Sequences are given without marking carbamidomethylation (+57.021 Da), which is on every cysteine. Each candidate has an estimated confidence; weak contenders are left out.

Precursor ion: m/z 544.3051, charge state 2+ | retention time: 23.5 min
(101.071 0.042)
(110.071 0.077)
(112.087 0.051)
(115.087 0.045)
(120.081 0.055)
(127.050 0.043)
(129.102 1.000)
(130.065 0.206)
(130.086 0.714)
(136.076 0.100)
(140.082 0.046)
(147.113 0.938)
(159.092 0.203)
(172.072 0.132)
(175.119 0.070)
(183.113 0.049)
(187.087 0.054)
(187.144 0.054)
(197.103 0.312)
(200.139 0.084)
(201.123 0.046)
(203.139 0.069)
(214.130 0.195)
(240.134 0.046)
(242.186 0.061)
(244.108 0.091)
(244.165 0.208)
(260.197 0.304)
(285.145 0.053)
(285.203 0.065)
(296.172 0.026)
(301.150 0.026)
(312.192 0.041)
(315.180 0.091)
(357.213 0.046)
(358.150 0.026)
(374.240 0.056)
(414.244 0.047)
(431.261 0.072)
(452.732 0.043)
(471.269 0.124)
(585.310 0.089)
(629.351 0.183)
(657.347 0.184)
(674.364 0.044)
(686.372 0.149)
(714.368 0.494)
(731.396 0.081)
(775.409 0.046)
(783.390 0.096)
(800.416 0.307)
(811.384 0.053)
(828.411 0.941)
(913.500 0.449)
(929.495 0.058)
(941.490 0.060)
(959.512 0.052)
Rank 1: GRVTGWGNLK (very strong, 99%)
Elemental formula: C48H78N16O13 | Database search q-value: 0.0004 | Measured neutral mass: 1086.596 Da | Stretches of unproven order: G1-R2
Identified fragments: 112.087 = imm(R-NH3) | 129.102 = y1-H2O | 130.086 = y1-NH3 | 147.113 = y1 | 159.092 = imm(W) | 172.072 = GN internal | 183.113 = VT-H2O internal | 197.103 = b2-NH3 | 201.123 = VT internal | 214.130 = b2 | 242.186 = y2-H2O | 244.108 = GW internal | 260.197 = y2 | 285.203 = a3 | 296.172 = b3-NH3 | 357.213 = y3-NH3 | 358.150 = WGN internal | 374.240 = y3 | 414.244 = b4 | 431.261 = y4 | 471.269 = b5 | 629.351 = a6 | 657.347 = b6 | 674.364 = y6 | 686.372 = a7 | 714.368 = b7 | 775.409 = y7 | 800.416 = a8 | 811.384 = b8-NH3 | 828.411 = b8 | 913.500 = a9 | 941.490 = b9

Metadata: Species sampled: Equus caballus. The sample: material: synovial fluid; extract: ProteoMiner depleted. enzyme=trypsin. MS/MS acquired on Q Exactive.